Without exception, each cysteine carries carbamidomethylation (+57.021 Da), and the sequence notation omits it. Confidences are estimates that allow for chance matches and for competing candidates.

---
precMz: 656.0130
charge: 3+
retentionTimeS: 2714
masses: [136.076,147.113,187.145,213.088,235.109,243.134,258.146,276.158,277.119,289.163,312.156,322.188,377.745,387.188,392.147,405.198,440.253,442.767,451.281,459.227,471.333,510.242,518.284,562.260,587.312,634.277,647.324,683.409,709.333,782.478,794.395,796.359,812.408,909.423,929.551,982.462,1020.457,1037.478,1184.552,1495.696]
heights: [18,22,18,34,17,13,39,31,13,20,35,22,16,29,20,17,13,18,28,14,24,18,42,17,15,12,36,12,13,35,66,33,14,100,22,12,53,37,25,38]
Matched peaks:
147.113 y1
276.158 y2
405.198 y3
518.284 y4
647.324 y5
794.395 y6
909.423 y7
1037.478 y8
1184.552 y9
1495.696 y12
812.408 y13(2+)
471.333 b4
683.409 b6
782.478 b7
929.551 b8
258.146 y2-H2O
387.188 y3-H2O
1020.457 y8-NH3
510.242 y8-H2O(2+)
213.088 internal-PD
243.134 internal-EL
277.119 internal-FE
312.156 internal-PDV
392.147 internal-DFE
440.253 internal-KPDV
459.227 internal-PDVF
Candidate sequences:
#1 KTLKPDVFQDFELEEK 0.99
Molecular formula: C90H140N20O29
Calculated mass: 1965.0095 Da
Share of listed intensity explained: 76%
Bond coverage: 12 of 15
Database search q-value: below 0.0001
Taxon: Gibberella zeae
Observed mass: 1965.017 Da
Order not shown by the fragments: K1-L3, P5-D6

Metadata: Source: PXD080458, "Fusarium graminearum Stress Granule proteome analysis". Organism of origin: Fusarium graminearum. Sample details: extract: stress granule-enriched fraction. Digestion: trypsin. MS instrument: Q Exactive.